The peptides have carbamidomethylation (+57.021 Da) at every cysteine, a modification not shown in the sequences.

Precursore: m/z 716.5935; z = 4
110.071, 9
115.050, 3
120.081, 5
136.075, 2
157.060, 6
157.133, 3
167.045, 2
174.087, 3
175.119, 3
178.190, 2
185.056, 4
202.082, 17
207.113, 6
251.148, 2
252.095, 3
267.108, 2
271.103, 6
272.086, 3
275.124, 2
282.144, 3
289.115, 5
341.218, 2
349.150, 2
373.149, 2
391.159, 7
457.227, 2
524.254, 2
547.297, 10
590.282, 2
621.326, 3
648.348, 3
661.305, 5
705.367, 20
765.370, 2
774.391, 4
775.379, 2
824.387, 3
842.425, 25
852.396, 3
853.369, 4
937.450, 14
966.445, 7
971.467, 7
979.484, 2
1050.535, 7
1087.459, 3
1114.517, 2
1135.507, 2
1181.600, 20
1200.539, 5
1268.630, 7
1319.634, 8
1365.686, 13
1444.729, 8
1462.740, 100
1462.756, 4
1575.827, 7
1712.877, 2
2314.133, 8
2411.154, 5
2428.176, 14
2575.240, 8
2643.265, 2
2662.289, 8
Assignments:
1462.740 y13
842.425 y7
705.367 y6
1181.600 y10
202.082 b2
2428.176 y21
1365.686 y12
547.297 y4
110.071 H immonium
1444.729 y13-18
2575.240 y22
2314.133 y20
2662.289 y23
971.467 y8
1268.630 y11
1575.827 y14
271.103 b3-18
2411.154 y21-17
120.081 F immonium
289.115 b3
185.056 b2-17
175.119 y1
648.348 y5
282.144 internal-PPS
174.087 a2
621.326 internal-PPSPLE
272.086 b3-17
1712.877 y15
267.108 internal-EH
275.124 internal-HH
349.150 internal-NSF
251.148 internal-HL
Best match: SNSFNSTFEHHLPPSPLEHGTPFQR - high
Chemical formula: C128H183N37O39
Calculated mass: 2862.3474 Da
Error: -0.9 ppm
Matched intensity: 73%
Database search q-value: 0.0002
Observed mass: 2862.345 Da
Residues whose order the peaks leave open: S1-N2, S6-H10, P16-L17, P22-Q24

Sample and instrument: Enzyme: trypsin. The mass spectrometer was Orbitrap Fusion Lumos.